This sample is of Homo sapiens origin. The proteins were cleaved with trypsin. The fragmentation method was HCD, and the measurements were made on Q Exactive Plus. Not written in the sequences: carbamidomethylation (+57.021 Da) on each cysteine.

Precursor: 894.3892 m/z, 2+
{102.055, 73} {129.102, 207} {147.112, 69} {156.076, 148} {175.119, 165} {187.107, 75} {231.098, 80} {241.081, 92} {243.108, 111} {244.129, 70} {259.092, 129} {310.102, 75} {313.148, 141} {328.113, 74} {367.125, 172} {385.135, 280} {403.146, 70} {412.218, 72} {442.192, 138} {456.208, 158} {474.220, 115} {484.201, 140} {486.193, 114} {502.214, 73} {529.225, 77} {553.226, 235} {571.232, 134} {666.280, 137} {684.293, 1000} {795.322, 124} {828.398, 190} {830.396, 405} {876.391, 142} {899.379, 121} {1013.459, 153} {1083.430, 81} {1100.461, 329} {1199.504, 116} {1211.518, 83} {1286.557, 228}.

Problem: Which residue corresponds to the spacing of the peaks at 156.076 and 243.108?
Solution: With a residue mass of 87.032, serine (S) matches the gap of 87.032.

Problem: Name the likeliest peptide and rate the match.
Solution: EESGVSVSNSQPTNESH, confident

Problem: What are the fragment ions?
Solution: a1 at 102.055, y1 at 156.076, int VS at 187.107, a2 at 231.098, b2-H2O at 241.081, y2 at 243.108, int SGV at 244.129, b2 at 259.092, int SQP at 313.148, b3-H2O at 328.113, b4-H2O at 385.135, b4 at 403.146, int PTNE at 442.192, a5 at 474.220, b5-H2O at 484.201, y4 at 486.193, b5 at 502.214, int PTNES at 529.225, b6-H2O at 571.232, y6-H2O at 666.280, y6 at 684.293, y7-NH3 at 795.322, y8 at 899.379, y10-NH3 at 1083.430, y10 at 1100.461, y12 at 1286.557

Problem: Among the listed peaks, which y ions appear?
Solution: y1, y2, y4, y6, y8, y10 and y12.

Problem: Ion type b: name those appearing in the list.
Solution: b2, b4 and b5.